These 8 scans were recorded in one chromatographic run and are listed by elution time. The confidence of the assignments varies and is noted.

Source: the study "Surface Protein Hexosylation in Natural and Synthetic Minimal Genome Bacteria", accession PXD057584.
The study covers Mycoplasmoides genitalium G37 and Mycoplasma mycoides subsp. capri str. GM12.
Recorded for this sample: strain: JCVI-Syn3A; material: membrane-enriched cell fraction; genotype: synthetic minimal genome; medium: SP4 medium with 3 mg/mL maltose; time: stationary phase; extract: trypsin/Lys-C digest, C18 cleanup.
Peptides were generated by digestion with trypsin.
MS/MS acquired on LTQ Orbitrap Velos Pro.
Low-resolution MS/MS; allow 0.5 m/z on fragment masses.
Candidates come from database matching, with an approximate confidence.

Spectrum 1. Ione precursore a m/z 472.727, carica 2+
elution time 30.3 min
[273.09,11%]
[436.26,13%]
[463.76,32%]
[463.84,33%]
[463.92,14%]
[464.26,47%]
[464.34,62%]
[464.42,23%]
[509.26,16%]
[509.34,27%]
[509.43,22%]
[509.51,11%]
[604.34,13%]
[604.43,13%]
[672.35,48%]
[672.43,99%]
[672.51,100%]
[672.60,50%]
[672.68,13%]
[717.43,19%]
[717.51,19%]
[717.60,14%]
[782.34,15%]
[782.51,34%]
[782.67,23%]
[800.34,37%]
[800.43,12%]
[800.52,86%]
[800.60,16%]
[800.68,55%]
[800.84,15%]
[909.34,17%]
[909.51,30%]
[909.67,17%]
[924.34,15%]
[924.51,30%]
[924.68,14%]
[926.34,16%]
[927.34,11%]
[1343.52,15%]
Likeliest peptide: SGQYNTFK
Posterior probability: 0.65
Observed mass: 943.439 Da
Labelled peaks: 672.51 is y5; 800.52 is y6; 463.84 is precursor-H2O(2+); 509.34 is y4; 436.26 is b4; 273.09 is b3

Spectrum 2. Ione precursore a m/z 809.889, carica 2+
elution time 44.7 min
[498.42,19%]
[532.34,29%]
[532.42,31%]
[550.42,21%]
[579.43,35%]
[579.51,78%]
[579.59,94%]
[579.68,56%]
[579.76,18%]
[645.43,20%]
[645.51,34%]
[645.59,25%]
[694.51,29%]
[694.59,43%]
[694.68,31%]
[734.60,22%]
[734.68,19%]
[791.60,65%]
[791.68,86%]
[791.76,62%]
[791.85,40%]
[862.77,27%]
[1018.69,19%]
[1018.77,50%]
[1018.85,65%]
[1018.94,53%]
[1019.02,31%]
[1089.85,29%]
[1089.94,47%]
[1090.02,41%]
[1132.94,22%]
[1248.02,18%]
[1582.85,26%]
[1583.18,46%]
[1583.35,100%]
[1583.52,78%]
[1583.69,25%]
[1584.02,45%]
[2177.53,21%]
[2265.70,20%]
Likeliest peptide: EELSAAGVQYGHQ(deam)TK
Posterior probability: 0.40
Alternative assignments: EELSAAGVQ(deam)YGHQTK (0.05)
The doubt is over which residue is modified.
Observed mass: 1617.763 Da
Labelled peaks (first sequence): 1018.85 is y9; 1089.94 is y10; 862.77 is y7; 734.60 is y6; 1248.02 is y12

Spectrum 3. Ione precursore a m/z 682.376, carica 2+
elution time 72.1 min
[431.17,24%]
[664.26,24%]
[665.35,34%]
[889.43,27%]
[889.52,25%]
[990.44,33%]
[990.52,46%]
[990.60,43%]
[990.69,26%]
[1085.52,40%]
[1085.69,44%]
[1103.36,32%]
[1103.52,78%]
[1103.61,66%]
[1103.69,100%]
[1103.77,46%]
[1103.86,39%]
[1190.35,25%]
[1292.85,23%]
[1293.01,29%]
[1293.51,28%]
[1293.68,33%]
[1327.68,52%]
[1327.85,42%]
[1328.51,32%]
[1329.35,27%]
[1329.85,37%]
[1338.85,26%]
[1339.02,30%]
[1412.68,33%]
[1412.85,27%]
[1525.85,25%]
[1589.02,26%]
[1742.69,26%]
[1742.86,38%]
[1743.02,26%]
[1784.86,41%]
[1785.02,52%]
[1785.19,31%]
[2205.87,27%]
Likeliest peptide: FILTNTGEEIVK
Posterior probability: 0.70
Observed mass: 1362.737 Da
Labelled peaks: 1103.69 is y10; 990.52 is y9; 889.43 is y8

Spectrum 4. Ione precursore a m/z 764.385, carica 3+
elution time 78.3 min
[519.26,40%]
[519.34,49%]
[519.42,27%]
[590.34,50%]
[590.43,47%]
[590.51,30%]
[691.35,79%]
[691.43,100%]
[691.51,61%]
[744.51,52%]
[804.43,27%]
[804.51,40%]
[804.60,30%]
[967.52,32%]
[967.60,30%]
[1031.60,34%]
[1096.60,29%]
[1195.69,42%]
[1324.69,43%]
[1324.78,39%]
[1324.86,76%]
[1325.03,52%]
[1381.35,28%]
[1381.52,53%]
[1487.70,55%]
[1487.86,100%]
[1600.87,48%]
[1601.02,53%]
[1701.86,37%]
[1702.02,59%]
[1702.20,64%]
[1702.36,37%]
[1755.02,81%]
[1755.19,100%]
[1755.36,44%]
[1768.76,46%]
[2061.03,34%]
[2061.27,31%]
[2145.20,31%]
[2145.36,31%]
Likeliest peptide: VIN(deam)GIIQNDQVEYLTADQEK
Posterior probability: 0.55
Alternative assignments: VINGIIQ(deam)NDQVEYLTADQEK (0.10); VINGIIQN(deam)DQVEYLTADQEK (0.10)
The doubt is over which residue is modified.
Observed mass: 2290.133 Da
Labelled peaks (first sequence): 691.43 is y6; 1487.86 is b13; 1324.86 is b12; 1702.02 is b15; 1601.02 is b14; 744.51 is b13(2+); 590.34 is y5; 519.34 is y4; 1195.69 is y10 or b11; 804.51 is y7; 967.52 is y8; 2145.20 is b19; 1096.60 is y9 or b10

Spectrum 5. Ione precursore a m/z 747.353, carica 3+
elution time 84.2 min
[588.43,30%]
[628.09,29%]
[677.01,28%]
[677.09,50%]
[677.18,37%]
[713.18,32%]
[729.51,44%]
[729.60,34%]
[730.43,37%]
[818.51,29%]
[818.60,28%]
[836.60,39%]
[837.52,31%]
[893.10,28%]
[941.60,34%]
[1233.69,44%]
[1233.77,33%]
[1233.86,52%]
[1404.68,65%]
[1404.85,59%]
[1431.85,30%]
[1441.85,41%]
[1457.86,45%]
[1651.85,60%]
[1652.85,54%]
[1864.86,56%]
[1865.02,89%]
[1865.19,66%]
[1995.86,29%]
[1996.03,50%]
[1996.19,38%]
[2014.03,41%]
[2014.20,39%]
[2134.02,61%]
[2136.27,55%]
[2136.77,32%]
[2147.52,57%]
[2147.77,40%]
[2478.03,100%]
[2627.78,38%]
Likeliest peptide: unassigned
Observed mass: 2239.037 Da

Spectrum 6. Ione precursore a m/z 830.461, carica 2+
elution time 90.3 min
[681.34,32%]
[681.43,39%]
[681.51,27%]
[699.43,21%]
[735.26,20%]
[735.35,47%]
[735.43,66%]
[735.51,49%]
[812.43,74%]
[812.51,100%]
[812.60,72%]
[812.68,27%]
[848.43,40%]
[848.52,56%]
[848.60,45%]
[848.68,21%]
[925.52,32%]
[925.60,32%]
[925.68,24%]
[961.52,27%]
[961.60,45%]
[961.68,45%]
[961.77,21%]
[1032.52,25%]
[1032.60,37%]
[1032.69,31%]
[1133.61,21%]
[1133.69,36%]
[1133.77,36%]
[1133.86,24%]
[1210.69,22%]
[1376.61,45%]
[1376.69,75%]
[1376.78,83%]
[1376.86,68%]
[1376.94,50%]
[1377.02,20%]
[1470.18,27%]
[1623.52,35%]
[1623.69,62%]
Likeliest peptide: (cam)-LINETAIISVVSSEK
Posterior probability: 0.60
Observed mass: 1658.907 Da
Labelled peaks: 812.51 is b7; 1376.78 is y13; 735.43 is y7; 848.52 is y8; 961.60 is y9; 681.43 is b6-H2O; 1032.60 is y10; 1133.77 is y11; 925.52 is b8; 1210.69 is b11; 699.43 is b6

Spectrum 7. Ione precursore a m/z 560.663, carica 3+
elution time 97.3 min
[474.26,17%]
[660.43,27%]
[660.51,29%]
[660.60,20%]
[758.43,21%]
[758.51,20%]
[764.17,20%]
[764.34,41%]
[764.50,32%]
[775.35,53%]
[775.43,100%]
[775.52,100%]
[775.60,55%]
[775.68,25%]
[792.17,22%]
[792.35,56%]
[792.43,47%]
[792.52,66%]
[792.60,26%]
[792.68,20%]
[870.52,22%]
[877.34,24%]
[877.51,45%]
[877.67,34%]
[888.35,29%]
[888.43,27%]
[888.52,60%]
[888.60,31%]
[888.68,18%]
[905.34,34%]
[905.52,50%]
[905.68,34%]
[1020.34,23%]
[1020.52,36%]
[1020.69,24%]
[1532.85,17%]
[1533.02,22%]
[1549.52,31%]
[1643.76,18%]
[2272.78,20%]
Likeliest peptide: FPLHSPIIDSVTLIK
Posterior probability: 0.90
Modified residues: none | Monoisotopic mass: 1678.9658 Da | Protein: Large ribosomal subunit protein bL19 (rplS, Q6MTI0) | Observed mass: 1678.967 Da
Labelled peaks: 775.43 is y7; 792.52 is b7; 888.52 is y8; 905.52 is b8; 1020.52 is b9; 660.51 is y6; 870.52 is y8-H2O; 1533.02 is y14; 474.26 is y4

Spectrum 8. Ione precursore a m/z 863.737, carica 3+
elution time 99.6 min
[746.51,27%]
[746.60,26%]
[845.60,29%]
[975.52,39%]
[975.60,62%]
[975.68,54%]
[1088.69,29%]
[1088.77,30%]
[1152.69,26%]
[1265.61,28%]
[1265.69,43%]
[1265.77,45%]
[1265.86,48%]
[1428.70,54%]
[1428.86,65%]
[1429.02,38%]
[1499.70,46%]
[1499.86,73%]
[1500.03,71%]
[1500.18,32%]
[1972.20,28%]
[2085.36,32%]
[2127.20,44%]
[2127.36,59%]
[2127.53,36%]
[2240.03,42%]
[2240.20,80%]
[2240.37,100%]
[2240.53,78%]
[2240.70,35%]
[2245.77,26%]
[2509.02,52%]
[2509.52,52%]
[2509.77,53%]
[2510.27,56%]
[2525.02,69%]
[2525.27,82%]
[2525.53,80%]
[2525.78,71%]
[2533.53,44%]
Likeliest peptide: FASPNYDDLEIYALNDGDIINSK picked at isotope +2
Posterior probability: 0.70
Alternative assignments: FASPNYDDLEIYALN(deam)DGDIINSK picked at isotope +1 (0.05)
A deamidated peptide is hard to tell from a heavier isotope of the unmodified one.
Observed mass: 2588.189 Da (M+2 peak)
Labelled peaks (first sequence): 2240.37 is b20; 1499.86 is b13; 1428.86 is b12; 975.60 is y9; 2127.36 is b19; 1265.86 is b11; 1088.77 is y10; 746.51 is y7; 1152.69 is b10